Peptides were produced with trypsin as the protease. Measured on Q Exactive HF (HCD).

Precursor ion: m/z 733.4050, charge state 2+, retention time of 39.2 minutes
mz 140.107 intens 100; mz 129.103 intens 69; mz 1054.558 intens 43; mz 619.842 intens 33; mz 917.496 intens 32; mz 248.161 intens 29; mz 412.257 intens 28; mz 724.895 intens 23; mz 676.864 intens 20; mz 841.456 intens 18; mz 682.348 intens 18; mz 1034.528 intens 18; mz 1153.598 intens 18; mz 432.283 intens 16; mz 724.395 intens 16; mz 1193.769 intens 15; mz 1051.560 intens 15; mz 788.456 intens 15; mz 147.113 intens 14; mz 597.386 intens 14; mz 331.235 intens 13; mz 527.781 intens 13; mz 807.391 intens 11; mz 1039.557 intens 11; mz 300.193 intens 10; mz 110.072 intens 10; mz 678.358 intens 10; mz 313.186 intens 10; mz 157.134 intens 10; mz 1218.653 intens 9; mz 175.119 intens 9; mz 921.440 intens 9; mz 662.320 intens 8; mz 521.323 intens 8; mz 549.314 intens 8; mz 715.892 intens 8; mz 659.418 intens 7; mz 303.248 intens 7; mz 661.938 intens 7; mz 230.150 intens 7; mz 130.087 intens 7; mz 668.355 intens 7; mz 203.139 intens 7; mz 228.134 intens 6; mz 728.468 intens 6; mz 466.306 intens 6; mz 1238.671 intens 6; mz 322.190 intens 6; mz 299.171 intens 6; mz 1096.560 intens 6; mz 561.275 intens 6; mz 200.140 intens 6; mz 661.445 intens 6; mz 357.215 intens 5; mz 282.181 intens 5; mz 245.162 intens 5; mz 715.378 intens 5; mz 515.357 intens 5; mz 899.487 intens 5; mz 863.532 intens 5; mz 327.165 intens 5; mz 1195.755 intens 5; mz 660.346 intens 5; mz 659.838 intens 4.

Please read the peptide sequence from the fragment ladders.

Precursor m/z = 733.4050, charge = 2+, neutral mass = 1464.795 Da.

Series: y; read from: C-terminus; start: water plus a proton (19.018):
y1 147.113: +128.095 = K
y2 248.161: +101.048 = T
y ion 432.283: +184.122 = a gap that could be A + L/I
y ion 659.418: +227.135 = a gap that could be A + R, or L/I + N, or Q + V
y ion 788.456: +129.038 = E
y ion 917.496: +129.040 = E
y ion 1054.558: +137.062 = H
y ion 1238.671: +184.113 = a gap that could be A + L/I
Last y -> MH+ (whole peptide): 227.13 = a gap that could be A + R, or L/I + N, or Q + V

Reading from the N-terminal end, the b series starts at a proton (1.007):
b2 228.134: +227.127 = a gap that could be A + R, or L/I + N, or Q + V
b ion 412.257: +184.123 = a gap that could be A + L/I
b ion 549.314: +137.057 = H
b ion 678.358: +129.044 = E
b ion 921.440: +243.082 = a gap that could be D + Q, or E + N, or G + W
b ion 1034.528: +113.088 = L/I
b ion 1218.653: +184.125 = a gap that could be A + L/I
From the end of the b ladder to the whole peptide (MH+, less water): 229.14 = a gap that could be K + T

Joining the ladders at b 921.440 and y 659.418: 114.05 = N

These singly charged ions give only part of the sequence: <gap 227.127><gap 184.123>HEENL<gap 184.125>TK. Mass does not tell L from I, so L stands for either.

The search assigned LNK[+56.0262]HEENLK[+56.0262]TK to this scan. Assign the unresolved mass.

227.127 = LN (calculated 227.127)
184.123 = K[+56.0262] (calculated 184.121)
184.125 = K[+56.0262] (calculated 184.121)
Total: 1464.794 Da calculated, 1464.795 Da from the precursor.

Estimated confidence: 0.90
Assignments:
- 110.07: immonium H
- 129.10: y1-18
- 130.09: y1-17
- 147.11: y1
- 200.14: a2
- 228.13: b2
- 230.15: y2-18
- 248.16: y2
- 299.17: internal-NK[+56.0262]
- 322.19: internal-K[+56.0262]H
- 412.26: b3
- 432.28: y3
- 521.32: a4
- 527.78: y8^2+
- 549.31: b4
- 619.84: y9^2+
- 659.42: y5
- 660.35: b10^2+
- 668.36: y10-17^2+
- 676.86: y10^2+
- 678.36: b5
- 724.40: prec-18^2+
- 724.90: prec-17^2+
- 788.46: y6
- 899.49: y7-18
- 917.50: y7
- 921.44: b7
- 1034.53: b8
- 1054.56: y8
- 1218.65: b9
- 1238.67: y9